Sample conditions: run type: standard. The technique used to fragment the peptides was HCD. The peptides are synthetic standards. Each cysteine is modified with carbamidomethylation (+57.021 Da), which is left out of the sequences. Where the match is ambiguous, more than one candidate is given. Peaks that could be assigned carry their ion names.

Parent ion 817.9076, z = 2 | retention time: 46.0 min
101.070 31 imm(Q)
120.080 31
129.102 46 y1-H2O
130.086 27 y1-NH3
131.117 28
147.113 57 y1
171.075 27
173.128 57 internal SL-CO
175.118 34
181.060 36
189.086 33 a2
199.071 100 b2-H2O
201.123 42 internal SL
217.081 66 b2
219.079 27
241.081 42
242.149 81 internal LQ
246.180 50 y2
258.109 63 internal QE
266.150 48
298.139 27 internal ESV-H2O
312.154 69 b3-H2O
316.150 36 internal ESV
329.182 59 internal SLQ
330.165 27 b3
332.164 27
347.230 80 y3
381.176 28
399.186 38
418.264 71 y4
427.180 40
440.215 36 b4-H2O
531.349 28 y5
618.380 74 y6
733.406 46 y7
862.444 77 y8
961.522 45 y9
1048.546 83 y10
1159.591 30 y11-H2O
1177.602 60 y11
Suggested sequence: ESLQESVEDSLATVK
Chance of being right: 0.99
Mods: none; Calculated mass: 1633.8047 Da; Mass error: -2.5 ppm; Share of listed intensity explained: 79%; Bonds covered: 13 of 14; Residues the ladder does not order: E1-S2